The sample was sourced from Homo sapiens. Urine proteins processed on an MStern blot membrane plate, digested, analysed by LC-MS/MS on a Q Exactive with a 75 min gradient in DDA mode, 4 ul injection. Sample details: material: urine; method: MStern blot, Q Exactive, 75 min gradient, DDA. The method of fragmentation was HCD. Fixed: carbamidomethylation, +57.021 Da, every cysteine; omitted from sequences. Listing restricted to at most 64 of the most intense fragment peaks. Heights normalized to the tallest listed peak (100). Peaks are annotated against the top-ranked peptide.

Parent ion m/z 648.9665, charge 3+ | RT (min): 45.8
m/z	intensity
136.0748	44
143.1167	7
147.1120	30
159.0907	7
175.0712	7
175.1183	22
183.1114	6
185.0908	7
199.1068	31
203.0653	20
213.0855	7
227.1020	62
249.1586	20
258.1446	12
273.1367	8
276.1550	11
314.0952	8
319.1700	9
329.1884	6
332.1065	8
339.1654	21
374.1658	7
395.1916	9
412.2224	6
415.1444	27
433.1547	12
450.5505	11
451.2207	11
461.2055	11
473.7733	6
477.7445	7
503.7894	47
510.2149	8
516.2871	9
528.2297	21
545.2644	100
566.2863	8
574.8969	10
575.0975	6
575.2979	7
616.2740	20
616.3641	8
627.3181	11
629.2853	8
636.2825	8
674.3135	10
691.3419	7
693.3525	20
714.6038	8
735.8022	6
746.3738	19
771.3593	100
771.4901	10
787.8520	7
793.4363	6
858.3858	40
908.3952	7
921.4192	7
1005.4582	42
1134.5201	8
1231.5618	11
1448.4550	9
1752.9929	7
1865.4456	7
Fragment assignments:
175.07: a(2)
175.12: y(1)
185.09: SP internal
199.11: PE-CO internal
203.07: b(2)
227.10: PE internal
273.14: y(5)^2
314.10: b(3)-H2O
319.17: y(3)
332.11: b(3)
395.19: PAPE internal
415.14: b(4)-H2O
433.15: b(4)
528.23: b(5)-H2O
545.26: y(5)
616.27: y(11)^2
629.29: PAPEFS internal
674.31: y(6)
771.36: y(7)
858.39: y(8)
1005.46: y(9)
1231.56: y(11)
Peptide call: SDETLPAPEFSPEPESGR
Match confidence: 99%
Formula: C83H125N21O33
Monoisotopic mass: 1943.8749 Da
Mass error: +1.4 ppm
Explained intensity: 55%
Bonds covered: 11 of 17
From protein: Alpha-1B-glycoprotein (A1BG, P04217)
Organism: Homo sapiens
Observed mass: 1943.878 Da
Order not fixed by the main ion series: S1-D2, L5-A7, P8-E9, P14-E15, S16-G17